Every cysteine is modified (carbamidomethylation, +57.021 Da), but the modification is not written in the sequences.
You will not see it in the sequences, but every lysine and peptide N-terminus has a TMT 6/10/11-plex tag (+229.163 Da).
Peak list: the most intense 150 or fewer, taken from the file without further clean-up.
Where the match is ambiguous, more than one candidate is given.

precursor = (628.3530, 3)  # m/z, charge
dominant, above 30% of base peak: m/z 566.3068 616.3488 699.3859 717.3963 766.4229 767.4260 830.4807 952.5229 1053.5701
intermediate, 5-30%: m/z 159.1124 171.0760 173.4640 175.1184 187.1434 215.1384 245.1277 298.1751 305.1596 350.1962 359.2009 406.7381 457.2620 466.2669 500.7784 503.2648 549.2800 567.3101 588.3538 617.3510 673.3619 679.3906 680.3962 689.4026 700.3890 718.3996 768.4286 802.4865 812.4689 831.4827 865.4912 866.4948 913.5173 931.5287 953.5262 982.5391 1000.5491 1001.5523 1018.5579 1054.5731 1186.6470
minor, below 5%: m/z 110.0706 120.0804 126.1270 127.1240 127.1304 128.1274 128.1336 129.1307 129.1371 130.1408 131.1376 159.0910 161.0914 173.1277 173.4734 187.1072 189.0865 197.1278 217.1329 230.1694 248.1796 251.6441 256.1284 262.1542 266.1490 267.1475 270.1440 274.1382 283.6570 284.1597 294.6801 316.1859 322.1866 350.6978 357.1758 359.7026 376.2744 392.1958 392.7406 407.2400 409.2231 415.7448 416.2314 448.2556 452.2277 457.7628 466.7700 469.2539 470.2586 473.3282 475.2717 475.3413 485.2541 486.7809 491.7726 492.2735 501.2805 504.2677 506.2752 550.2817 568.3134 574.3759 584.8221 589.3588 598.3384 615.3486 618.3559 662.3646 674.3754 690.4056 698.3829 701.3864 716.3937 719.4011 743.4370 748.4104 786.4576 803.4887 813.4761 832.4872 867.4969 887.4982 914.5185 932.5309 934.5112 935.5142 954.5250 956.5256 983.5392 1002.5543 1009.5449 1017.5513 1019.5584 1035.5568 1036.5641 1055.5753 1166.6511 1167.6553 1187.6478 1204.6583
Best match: Q[Deamidated]GSITITSVSLPFFR (secure, 99%)
Modifications: deamidation on Q1 | Monoisotopic mass: 1882.0403 Da | Matched intensity: 85% | Source protein: Glucoamylase (CTHT_0002240, G0RZA2) | Position in protein: 409-423 | Organism: Chaetomium thermophilum | Order not fixed by the main ion series: Q1-G2
Identified fragments: 175.1184 -> y1 | 322.1866 -> y2 | 469.2539 -> y3 | 566.3068 -> y4 | 283.6570 -> y4^2+ | 679.3906 -> y5 | 766.4229 -> y6 | 865.4912 -> y7 | 952.5229 -> y8 | 1053.5701 -> y9 | 1166.6511 -> y10 | 416.2314 -> b2 | 503.2648 -> b3 | 616.3488 -> b4 | 717.3963 -> b5 | 830.4807 -> b6 | 931.5287 -> b7 | 1018.5579 -> b8 | 1204.6583 -> b10 | 305.1596 -> y2-NH3 | 452.2277 -> y3-NH3 | 549.2800 -> y4-NH3 | 662.3646 -> y5-NH3 | 748.4104 -> y6-H2O | 934.5112 -> y8-H2O | 1035.5568 -> y9-H2O | 485.2541 -> b3-H2O | 598.3384 -> b4-H2O | 699.3859 -> b5-H2O | 812.4689 -> b6-H2O | 913.5173 -> b7-H2O | 1000.5491 -> b8-H2O | 1186.6470 -> b10-H2O | 475.2717 -> a3 | 588.3538 -> a4 | 689.4026 -> a5 | 802.4865 -> a6 | 159.1124 -> internal-SV-CO | 161.0914 -> internal-TS-CO | 171.0760 -> internal-TS-H2O | 187.1072 -> internal-SV | 187.1434 -> internal-IT-CO | 189.0865 -> internal-TS | 197.1278 -> internal-IT-H2O | 215.1384 -> internal-IT | 217.1329 -> internal-PF-CO | 245.1277 -> internal-PF | 256.1284 -> internal-SVS-H2O | 274.1382 -> internal-SVS | 298.1751 -> internal-SLP | 316.1859 -> internal-TIT | 392.1958 -> internal-PFF | 120.0804 -> immonium F | 230.1694 -> whole tag | 126.1270 -> tag reporter | 127.1240 -> tag reporter | 127.1304 -> tag reporter | 128.1274 -> tag reporter | 128.1336 -> tag reporter | 129.1307 -> tag reporter | 129.1371 -> tag reporter | 130.1408 -> tag reporter | 131.1376 -> tag reporter | 470.2586 -> y3 isotope | 504.2677 -> b3 isotope | 550.2817 -> y4-NH3 isotope | 567.3101 -> y4 isotope | 568.3134 -> y4 2nd isotope | 589.3588 -> a4 isotope | 617.3510 -> b4 isotope | 618.3559 -> b4 2nd isotope | 680.3962 -> y5 isotope | 690.4056 -> a5 isotope | 700.3890 -> b5-H2O isotope | 701.3864 -> b5-H2O 2nd isotope | 718.3996 -> b5 isotope | 719.4011 -> b5 2nd isotope | 767.4260 -> y6 isotope | 768.4286 -> y6 2nd isotope | 803.4887 -> a6 isotope | 813.4761 -> b6-H2O isotope | 831.4827 -> b6 isotope | 832.4872 -> b6 2nd isotope | 866.4948 -> y7 isotope | 867.4969 -> y7 2nd isotope | 914.5185 -> b7-H2O isotope | 932.5309 -> b7 isotope | 935.5142 -> y8-H2O isotope | 953.5262 -> y8 isotope | 954.5250 -> y8 2nd isotope | 1001.5523 -> b8-H2O isotope | 1002.5543 -> b8-H2O 2nd isotope | 1019.5584 -> b8 isotope | 1036.5641 -> y9-H2O isotope | 1054.5731 -> y9 isotope | 1055.5753 -> y9 2nd isotope | 1167.6553 -> y10 isotope | 1187.6478 -> b10-H2O isotope

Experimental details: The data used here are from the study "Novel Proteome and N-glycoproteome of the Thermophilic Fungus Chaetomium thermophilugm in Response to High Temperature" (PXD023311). Species sampled: Thermochaetoides thermophila. The sample: strain: CGMCC 3.17990; material: mycelium; medium: CCM medium; time: 3 days growth; temperature: 30, 50 and 55 °C mixed in one TMT set; fraction: 7. The sample was digested using trypsin. Recorded with HCD fragmentation (instrument: Q Exactive Plus).